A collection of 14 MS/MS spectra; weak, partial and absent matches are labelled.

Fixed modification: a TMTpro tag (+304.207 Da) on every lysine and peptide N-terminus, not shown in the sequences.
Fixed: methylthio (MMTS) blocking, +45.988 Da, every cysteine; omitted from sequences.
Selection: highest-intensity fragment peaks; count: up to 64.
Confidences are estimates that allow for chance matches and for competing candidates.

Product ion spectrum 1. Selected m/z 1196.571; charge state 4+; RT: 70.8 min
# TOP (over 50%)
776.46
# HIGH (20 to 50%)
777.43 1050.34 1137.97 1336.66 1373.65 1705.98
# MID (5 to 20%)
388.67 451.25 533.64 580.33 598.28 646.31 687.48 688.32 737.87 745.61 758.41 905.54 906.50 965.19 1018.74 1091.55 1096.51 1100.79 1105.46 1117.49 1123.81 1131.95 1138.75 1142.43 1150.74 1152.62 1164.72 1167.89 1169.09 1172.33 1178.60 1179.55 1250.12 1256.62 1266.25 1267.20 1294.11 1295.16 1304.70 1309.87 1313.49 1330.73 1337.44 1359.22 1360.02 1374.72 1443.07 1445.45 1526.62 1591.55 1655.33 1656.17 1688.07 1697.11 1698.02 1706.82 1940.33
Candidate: EVTKGPAES[+79.9663]PDEGITTTEGEGECEQTPEELEPVEK - 0.85
Annotated peaks: 388.67 [y4++], 451.25 [y1], 533.64 [b4++], 580.33 [y2], 646.31 [b7++], 687.48 [y9++], 737.87 [y10++], 745.61 [b9-H3PO4++], 758.41 [y4-H2O], 776.46 [y4], 777.43 [y4 isotope], 905.54 [y5], 965.19 [b12++], 1018.74 [y6], 1050.34 [b14++], 1091.55 [b15-H2O++], 1100.79 [b15++], 1123.81 [b5], 1152.62 [b17-H3PO4++], 1266.25 [b18++], 1359.22 [b20++], 1373.65 [y9], 1374.72 [y9 isotope], 1443.07 [b22-H2O++], 1526.62 [b23++], 1655.33 [b25++], 1705.98 [b26++], 1940.33 [b30++]

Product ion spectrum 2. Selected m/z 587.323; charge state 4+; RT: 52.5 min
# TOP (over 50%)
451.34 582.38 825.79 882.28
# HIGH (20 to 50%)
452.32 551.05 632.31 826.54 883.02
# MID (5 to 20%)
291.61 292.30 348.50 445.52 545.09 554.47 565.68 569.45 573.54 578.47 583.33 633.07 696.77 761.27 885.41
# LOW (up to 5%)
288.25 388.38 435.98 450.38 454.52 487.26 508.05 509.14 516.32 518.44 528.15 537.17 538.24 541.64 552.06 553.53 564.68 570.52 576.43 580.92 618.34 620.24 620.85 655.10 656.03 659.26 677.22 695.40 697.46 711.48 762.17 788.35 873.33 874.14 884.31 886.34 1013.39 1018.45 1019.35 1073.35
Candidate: VTTATEQAEREEIMK picked at isotope +2 - 0.98
Annotated peaks: 291.61 [y2++], 451.34 [y1], 452.32 [y1 isotope], 578.47 [a3], 582.38 [y2], 583.33 [y2 isotope], 695.40 [y3], 696.77 [b10++], 761.27 [b11++], 825.79 [b12++], 882.28 [b13++]

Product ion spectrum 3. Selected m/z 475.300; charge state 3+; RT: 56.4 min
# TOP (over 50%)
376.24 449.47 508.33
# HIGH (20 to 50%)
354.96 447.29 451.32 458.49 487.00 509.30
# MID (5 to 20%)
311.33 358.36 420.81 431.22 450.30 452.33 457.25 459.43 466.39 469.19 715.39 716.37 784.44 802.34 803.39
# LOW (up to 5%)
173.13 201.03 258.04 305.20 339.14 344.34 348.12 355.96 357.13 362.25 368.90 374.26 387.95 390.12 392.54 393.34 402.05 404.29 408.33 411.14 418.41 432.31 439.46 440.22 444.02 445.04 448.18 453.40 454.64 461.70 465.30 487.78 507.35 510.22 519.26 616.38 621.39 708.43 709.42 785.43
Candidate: VDPVSLGK picked at isotope +1 - 0.99
Annotated peaks: 311.33 [y3++], 354.96 [y4++], 358.36 [b4++], 376.24 [a1], 449.47 [b6-H2O++], 451.32 [y1], 452.33 [y1 isotope], 458.49 [b6++], 469.19 [precursor-H2O+++], 487.00 [b7++], 508.33 [y2], 509.30 [y2 isotope], 708.43 [y4], 715.39 [b4], 716.37 [b4 isotope], 784.44 [b5-H2O], 785.43 [b5-H2O isotope], 802.34 [b5], 803.39 [b5 isotope]

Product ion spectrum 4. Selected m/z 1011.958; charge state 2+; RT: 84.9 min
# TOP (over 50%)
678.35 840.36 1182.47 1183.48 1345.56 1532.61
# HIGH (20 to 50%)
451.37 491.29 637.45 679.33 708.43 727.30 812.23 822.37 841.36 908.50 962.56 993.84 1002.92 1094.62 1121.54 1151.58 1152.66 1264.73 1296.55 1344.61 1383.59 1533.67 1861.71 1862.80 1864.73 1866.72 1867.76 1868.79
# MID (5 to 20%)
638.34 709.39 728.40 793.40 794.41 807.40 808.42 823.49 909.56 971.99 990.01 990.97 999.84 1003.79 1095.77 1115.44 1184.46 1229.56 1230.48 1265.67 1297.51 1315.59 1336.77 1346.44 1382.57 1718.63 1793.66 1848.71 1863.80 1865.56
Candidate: WCSLPYEDSTWER picked at isotope +1 - 0.99
Annotated peaks: 491.29 [b1], 678.35 [y5], 679.33 [y5 isotope], 727.30 [b3], 728.40 [b3 isotope], 793.40 [y6], 822.37 [b4-H2O], 840.36 [b4], 841.36 [b4 isotope], 1182.47 [y9], 1229.56 [b7], 1230.48 [b7 isotope], 1344.61 [b8], 1382.57 [y11], 1532.61 [b10], 1533.67 [b10 isotope], 1718.63 [b11]

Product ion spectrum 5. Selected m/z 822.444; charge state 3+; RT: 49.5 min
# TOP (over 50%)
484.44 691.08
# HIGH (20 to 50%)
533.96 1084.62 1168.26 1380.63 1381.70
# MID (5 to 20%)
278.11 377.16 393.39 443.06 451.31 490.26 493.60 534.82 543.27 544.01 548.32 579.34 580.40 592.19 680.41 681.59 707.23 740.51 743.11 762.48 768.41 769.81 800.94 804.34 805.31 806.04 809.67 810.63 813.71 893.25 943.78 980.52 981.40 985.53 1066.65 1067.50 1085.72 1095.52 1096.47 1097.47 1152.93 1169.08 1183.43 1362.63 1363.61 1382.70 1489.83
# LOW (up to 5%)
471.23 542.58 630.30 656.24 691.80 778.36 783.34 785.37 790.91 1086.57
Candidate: THIEVTVPTSN[+0.9840]GDQTQK picked at isotope +1 - 0.85
Annotated peaks: 393.39 [b4++], 443.06 [b5++], 451.31 [y1], 484.44 [b6-H2O++], 493.60 [b6++], 533.96 [b7-H2O++], 543.27 [b2], 548.32 [y7++], 579.34 [y2], 656.24 [b3], 680.41 [y3], 681.59 [y3 isotope], 691.08 [y10++], 740.51 [y11++], 743.11 [b11++], 762.48 [b12-H2O++], 785.37 [b4], 790.91 [y12++], 980.52 [y6], 985.53 [b6], 1066.65 [b7-H2O], 1067.50 [b7-H2O isotope], 1084.62 [b7], 1085.72 [b7 isotope], 1095.52 [y7], 1096.47 [y7 isotope], 1362.63 [y10-H2O], 1380.63 [y10], 1381.70 [y10 isotope]

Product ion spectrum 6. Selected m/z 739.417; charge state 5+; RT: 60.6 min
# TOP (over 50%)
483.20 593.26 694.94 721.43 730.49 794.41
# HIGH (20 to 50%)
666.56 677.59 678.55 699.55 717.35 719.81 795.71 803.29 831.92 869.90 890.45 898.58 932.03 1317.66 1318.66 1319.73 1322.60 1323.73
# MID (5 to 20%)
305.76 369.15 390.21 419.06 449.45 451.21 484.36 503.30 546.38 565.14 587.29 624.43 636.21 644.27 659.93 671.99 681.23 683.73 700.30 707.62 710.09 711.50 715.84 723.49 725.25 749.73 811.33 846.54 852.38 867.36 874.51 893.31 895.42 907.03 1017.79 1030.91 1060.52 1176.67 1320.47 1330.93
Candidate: RPPSLVHKPPSVPEEYALTSPTLAM[+15.9949]PPR picked at isotope +1 - 0.50
Annotated peaks: 369.15 [y3], 546.38 [b7++], 587.29 [y5], 717.35 [y13++], 811.33 [b9++], 846.54 [y15++], 895.42 [y16++], 898.58 [y8]

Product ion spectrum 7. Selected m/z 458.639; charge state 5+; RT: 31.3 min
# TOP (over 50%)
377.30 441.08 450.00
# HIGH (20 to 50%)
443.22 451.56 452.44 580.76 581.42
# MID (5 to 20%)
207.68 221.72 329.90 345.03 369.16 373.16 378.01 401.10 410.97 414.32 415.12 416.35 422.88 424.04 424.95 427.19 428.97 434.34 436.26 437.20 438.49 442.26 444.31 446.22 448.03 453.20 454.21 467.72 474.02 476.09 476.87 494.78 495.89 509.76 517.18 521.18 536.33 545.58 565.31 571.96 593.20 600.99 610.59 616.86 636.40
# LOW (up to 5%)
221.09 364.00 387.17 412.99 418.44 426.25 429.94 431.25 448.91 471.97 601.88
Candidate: HAFRPTN[+0.9840]AATATSHSTASR - 0.80; alternatively HAFR[+0.9840]PTNAATATSHSTASR - 0.10
Positional isomers that this scan does not fully resolve.
Annotated peaks (first sequence): 221.72 [b1++], 414.32 [a1], 434.34 [y4], 509.76 [y10++], 521.18 [y5], 580.76 [y12++], 600.99 [b8++]

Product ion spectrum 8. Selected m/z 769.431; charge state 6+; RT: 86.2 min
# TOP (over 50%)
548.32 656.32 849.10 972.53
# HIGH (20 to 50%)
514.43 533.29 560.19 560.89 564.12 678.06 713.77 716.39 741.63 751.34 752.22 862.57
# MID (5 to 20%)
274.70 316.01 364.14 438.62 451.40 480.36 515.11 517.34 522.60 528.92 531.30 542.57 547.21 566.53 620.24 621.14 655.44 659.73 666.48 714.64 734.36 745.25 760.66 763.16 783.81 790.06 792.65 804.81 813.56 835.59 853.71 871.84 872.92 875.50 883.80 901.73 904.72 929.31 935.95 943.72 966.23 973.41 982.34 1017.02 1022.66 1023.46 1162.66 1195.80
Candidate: EVPPPPKETLPDSGFSANIEDIN[+0.9840]EADLVRPLLPK - 0.35; alternatively EVPPPPKETLPDSGFSANIEDINEADLVRPLLPK picked at isotope +1 - 0.35; alternatively EVPPPPKETLPDSGFSAN[+0.9840]IEDINEADLVRPLLPK - 0.15
Annotated peaks (first sequence): 274.70 [y2++], 451.40 [y1], 514.43 [y6++], 531.30 [y2-NH3], 533.29 [b2], 548.32 [y2], 564.12 [y7++], 713.77 [y10++], 752.22 [y17+++], 792.65 [b9++], 835.59 [y12++], 849.10 [b10++], 871.84 [y5], 872.92 [y5 isotope], 972.53 [y24+++]

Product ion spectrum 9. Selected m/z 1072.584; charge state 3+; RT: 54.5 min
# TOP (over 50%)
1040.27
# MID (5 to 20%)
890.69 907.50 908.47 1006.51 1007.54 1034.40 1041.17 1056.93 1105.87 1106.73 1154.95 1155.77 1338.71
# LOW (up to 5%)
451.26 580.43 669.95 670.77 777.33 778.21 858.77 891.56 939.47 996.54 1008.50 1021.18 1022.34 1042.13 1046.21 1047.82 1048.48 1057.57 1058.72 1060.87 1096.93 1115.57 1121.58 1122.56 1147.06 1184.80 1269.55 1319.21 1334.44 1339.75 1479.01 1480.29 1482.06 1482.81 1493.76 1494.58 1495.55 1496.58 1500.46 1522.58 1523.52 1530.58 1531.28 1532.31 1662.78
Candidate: NTETSKS[+79.9663]PEKDVPMVEK - 0.85; alternatively NTETS[+79.9663]KSPEKDVPMVEK - 0.10
Positional isomers that this scan does not fully resolve.
Annotated peaks (first sequence): 580.43 [y2], 890.69 [y10++], 907.50 [y5], 908.47 [y5 isotope], 1006.51 [y6], 1040.27 [precursor-H3PO4+++], 1048.48 [b10++], 1056.93 [b11-H3PO4++], 1105.87 [b11++], 1121.58 [y7], 1122.56 [y7 isotope], 1338.71 [b7-H3PO4]

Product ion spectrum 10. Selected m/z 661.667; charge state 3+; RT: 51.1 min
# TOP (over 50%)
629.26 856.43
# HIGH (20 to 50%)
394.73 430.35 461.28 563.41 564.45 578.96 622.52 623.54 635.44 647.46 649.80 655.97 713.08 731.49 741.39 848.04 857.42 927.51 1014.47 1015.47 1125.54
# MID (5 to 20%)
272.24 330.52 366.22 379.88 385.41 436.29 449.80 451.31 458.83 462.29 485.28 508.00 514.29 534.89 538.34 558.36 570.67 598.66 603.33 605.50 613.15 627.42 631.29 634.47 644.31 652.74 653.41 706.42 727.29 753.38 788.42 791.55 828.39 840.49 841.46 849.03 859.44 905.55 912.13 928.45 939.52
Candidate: SS[+79.9663]PAELSSSSQHLLR - 0.85; alternatively S[+79.9663]SPAELSSSSQHLLR - 0.10
Positional isomers that this scan does not fully resolve.
Annotated peaks (first sequence): 461.28 [b2-H3PO4], 462.29 [b2-H3PO4 isotope], 508.00 [y9++], 538.34 [y4], 558.36 [b3-H3PO4], 563.41 [b8-H2O++], 564.45 [y10++], 629.26 [precursor-H3PO4+++], 655.97 [precursor-H2O+++], 713.08 [y13++], 727.29 [b4], 753.38 [y6], 840.49 [y7], 848.04 [b13++], 856.43 [b5], 857.42 [b5 isotope], 927.51 [y8], 928.45 [y8 isotope], 1014.47 [y9]

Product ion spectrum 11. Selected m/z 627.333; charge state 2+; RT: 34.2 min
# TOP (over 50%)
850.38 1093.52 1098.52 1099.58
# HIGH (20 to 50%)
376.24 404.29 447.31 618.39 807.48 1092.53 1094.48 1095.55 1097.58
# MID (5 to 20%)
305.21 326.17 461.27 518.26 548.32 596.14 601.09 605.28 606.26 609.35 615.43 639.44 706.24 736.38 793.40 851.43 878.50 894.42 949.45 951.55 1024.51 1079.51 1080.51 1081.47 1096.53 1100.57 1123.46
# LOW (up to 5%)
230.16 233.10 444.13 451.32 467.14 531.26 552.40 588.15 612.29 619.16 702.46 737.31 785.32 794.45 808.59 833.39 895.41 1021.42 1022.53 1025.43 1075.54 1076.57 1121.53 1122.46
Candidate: VGSGMGTGQR - 0.99
Annotated peaks: 376.24 [a1], 404.29 [b1], 518.26 [y5], 548.32 [b3], 605.28 [b4], 606.26 [b4 isotope], 618.39 [precursor-H2O++], 706.24 [y7], 736.38 [b5], 737.31 [b5 isotope], 793.40 [b6 or y8], 833.39 [y9-NH3], 850.38 [y9], 851.43 [y9 isotope], 894.42 [b7], 895.41 [b7 isotope], 951.55 [b8], 1079.51 [b9], 1080.51 [b9 isotope]

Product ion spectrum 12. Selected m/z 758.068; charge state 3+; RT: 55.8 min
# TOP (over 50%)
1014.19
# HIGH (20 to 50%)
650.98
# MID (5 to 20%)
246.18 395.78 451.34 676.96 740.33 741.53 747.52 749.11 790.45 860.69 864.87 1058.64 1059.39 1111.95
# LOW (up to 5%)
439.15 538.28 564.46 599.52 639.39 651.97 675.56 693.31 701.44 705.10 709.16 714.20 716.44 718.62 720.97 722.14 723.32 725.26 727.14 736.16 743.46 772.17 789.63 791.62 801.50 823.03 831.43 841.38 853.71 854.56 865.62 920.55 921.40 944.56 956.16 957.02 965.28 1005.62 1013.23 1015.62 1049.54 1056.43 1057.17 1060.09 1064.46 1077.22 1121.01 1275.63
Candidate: NENEEILERPAQLAN[+0.9840]AR - 0.65; alternatively NENEEILERPAQ[+0.9840]LANAR - 0.25
Positional isomers that this scan does not fully resolve.
Annotated peaks (first sequence): 246.18 [y2], 676.96 [y12++], 716.44 [b9++], 841.38 [y8], 864.87 [b12++], 920.55 [b5], 1014.19 [b15++], 1049.54 [b16++], 1275.63 [b8]

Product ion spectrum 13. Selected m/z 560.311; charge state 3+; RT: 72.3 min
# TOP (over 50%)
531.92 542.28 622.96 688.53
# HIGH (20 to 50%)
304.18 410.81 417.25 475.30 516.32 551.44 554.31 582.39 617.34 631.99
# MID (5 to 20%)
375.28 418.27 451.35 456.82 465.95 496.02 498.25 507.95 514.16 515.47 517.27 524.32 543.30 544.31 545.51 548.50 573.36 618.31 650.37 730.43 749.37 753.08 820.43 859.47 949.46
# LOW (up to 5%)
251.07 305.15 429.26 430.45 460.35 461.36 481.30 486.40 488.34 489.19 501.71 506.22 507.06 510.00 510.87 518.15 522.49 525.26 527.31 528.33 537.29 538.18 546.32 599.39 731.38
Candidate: ESEVAELTVLER - 0.99
Annotated peaks: 304.18 [y2], 375.28 [b4++], 410.81 [b5++], 417.25 [y3], 418.27 [y3 isotope], 465.95 [y8++], 475.30 [b6++], 498.25 [y4-H2O], 515.47 [y9++], 516.32 [y4], 517.27 [y4 isotope], 531.92 [b7++], 554.31 [precursor-H2O+++], 573.36 [b8-H2O++], 582.39 [b8++], 599.39 [y5-H2O], 617.34 [y5], 618.31 [y5 isotope], 622.96 [b9-H2O++], 631.99 [b9++], 650.37 [b3], 688.53 [b10++], 730.43 [y6], 749.37 [b4], 753.08 [b11++], 820.43 [b5], 859.47 [y7], 949.46 [b6]

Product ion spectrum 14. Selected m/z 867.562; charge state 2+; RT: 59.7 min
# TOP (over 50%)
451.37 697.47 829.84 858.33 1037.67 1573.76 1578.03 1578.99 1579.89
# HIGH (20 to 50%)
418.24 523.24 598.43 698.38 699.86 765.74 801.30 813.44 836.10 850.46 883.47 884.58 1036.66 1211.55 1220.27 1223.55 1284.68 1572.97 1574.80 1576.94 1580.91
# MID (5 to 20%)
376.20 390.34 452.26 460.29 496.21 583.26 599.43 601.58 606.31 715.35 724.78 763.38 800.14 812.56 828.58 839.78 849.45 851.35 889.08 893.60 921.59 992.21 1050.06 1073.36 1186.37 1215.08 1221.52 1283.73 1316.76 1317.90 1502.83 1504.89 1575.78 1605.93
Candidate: LKADVFK picked at isotope +1 - 0.99
Annotated peaks: 390.34 [a1], 418.24 [b1], 451.37 [y1], 452.26 [y1 isotope], 598.43 [y2], 697.47 [y3], 698.38 [y3 isotope], 812.56 [y4], 850.46 [b2], 851.35 [b2 isotope], 858.33 [precursor-H2O++], 883.47 [y5], 893.60 [a3], 921.59 [b3], 1036.66 [b4]

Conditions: Sample source (organism): Homo sapiens. The study used BioID proximity labelling to identify proteins near the receptor tyrosine kinase ALK in neuroblastoma cells. Cells expressing inducible ALK-BirA* fusions were stimulated with ALKAL ligands with or without the ALK inhibitor lorlatinib. Biotinylated proteins were pulled down and quantified by TMT multiplexing. The peptides result from digestion with trypsin. Fragmentation by CID; spectra measured on Orbitrap Fusion Lumos. Expect fragment mass errors of up to 0.5 m/z.